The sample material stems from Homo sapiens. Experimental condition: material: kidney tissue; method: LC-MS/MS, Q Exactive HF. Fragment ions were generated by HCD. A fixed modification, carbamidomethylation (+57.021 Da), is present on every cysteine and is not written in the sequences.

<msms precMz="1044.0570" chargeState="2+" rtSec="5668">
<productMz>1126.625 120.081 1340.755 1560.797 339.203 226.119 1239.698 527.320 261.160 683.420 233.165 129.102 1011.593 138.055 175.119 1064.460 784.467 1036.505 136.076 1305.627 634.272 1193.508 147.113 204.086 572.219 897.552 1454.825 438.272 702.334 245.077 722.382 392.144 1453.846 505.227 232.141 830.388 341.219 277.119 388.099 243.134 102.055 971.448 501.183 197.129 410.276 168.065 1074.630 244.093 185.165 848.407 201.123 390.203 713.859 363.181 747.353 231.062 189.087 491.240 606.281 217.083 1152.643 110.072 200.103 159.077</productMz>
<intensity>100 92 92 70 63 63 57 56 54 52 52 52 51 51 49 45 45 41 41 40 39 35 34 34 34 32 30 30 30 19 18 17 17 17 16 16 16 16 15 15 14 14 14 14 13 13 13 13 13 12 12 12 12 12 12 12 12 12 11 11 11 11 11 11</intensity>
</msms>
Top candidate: LFEDELTLDNLTRPQLVA [0.99]
Formula: C93H151N23O31
Intensity explained: 59%
Bond coverage: 12 of 17
Protein: Mitochondrial proton/calcium exchanger protein (LETM1, O95202)
Position in protein: 311-328
Order taken from the database: L1-F2, P14-A18
Ion assignments:
102.055,imm(E)
120.081,imm(F)
217.083,internal ED-CO
226.119,internal PQ
233.165,a2
243.134,internal EL
245.077,internal ED
261.160,b2
277.119,internal FE
339.203,internal PQL
341.219,internal QLV
390.203,b3
392.144,internal FED
438.272,internal PQLV
505.227,b4
527.320,y5
606.281,a5
634.272,b5
683.420,y6
747.353,b6
784.467,y7
830.388,b7-H2O
848.407,b7
897.552,y8
1011.593,y9
1126.625,y10
1239.698,y11
1340.755,y12
1453.846,y13
1560.797,b13